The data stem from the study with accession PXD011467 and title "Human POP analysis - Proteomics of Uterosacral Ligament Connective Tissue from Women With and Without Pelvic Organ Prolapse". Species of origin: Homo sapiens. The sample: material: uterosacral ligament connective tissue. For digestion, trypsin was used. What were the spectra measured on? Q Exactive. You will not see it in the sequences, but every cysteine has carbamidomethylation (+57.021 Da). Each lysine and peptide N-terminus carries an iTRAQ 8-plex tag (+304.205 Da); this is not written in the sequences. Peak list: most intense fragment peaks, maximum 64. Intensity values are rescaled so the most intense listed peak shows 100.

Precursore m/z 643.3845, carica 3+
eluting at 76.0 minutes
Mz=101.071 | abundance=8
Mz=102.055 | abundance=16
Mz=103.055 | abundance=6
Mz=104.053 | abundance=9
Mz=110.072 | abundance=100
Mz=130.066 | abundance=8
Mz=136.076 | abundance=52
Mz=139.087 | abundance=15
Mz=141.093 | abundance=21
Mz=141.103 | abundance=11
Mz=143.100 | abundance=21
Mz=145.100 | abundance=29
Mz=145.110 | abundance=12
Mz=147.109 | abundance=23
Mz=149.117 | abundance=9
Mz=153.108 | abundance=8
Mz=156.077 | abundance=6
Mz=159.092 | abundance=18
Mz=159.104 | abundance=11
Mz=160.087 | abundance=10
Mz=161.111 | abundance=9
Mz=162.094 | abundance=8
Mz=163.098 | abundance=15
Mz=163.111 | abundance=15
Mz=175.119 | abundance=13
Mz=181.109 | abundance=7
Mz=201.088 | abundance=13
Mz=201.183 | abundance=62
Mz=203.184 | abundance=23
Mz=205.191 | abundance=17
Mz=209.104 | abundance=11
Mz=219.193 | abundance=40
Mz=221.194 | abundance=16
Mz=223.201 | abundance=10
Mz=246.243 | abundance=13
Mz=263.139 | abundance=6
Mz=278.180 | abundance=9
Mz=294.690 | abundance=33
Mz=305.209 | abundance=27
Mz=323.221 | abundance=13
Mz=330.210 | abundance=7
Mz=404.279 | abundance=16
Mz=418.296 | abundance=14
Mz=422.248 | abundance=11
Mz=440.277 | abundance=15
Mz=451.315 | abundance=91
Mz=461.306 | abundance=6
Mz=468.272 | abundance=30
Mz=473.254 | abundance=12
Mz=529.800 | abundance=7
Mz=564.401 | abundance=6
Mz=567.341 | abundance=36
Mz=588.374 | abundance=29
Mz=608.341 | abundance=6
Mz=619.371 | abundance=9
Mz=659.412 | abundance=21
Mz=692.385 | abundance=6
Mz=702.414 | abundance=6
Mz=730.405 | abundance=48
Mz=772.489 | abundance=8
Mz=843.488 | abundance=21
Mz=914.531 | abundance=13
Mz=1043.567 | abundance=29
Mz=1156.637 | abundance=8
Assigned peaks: 451.315 = y1 +K | 588.374 = y2 +H | 294.690 = y2++ | 659.412 = y3 +A | 330.210 = y3++ | 772.489 = y4 +L | 468.272 = b1 +Y | 567.341 = b2 +V | 730.405 = b3 +Y | 843.488 = b4 +I | 914.531 = b5 +A | 1043.567 = b6 +E | 1156.637 = b7 +L | 440.277 = a1 | 702.414 = a3 | 181.109 = int AH-CO | 201.088 = int AE | 209.104 = int AH | 263.139 = int VY | 102.055 = imm. E | 110.072 = imm. H | 136.076 = imm. Y | 305.209 = whole tag
Possible sequences:
* YVYIAELLAHK [99%]
Formula: C78[13C]14H146N20[15N]2O22
Calculated monoisotopic mass: 1927.1392 Da
Precursor mass error: -3.9 ppm
Protein match: Serum paraoxonase/arylesterase 1 (PON1, P27169)
Residues the ladder does not order: none